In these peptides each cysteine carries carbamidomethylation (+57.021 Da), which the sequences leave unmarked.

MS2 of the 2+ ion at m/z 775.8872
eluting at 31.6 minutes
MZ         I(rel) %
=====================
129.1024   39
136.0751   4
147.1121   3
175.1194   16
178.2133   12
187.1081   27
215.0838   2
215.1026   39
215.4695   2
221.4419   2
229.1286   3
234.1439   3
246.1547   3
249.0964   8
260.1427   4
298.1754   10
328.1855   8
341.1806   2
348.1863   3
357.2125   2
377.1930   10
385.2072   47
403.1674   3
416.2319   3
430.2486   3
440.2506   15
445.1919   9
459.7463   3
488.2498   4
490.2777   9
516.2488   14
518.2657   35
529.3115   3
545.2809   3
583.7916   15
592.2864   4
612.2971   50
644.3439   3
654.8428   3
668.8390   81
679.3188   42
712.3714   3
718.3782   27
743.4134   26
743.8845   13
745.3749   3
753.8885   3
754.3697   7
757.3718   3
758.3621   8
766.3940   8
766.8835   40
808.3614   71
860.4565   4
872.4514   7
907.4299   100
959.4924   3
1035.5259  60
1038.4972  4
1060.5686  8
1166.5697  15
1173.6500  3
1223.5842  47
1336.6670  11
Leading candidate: DVLGMKVESCSVAR - confident, 99%
Elemental formula: C63H111N19O22S2
Precursor mass error: +0.4 ppm
Matched intensity: 79%
Neutral mass: 1549.760 Da
Residues whose order the peaks leave open: C10-V12
Ion assignments: y1+ = 175.1194, a2+ = 187.1081, b2+ = 215.1026, y2-NH3+ = 229.1286, y2+ = 246.1547, internal MK = 260.1427, b3+ = 328.1855, a4+ = 357.2125, b4+ = 385.2072, internal GMKV = 416.2319, internal LGMK = 430.2486, a5+ = 488.2498, b5+ = 516.2488, y9++ = 518.2657, y10++ = 583.7916, y5+ = 592.2864, y11++ = 612.2971, b6+ = 644.3439, y12++ = 668.8390, y6+ = 679.3188, y13++ = 718.3782, b7+ = 743.4134, precursor-H2O++ = 766.8835, y7+ = 808.3614, b8+ = 872.4514, y8+ = 907.4299, b9+ = 959.4924, y9+ = 1035.5259, y10+ = 1166.5697, y11+ = 1223.5842, y12+ = 1336.6670

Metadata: Sample details: run type: standard; material: synthetic tryptic peptide pool. Mass spectrometer Orbitrap Fusion ETD, fragmentation HCD. Source: synthetic peptides.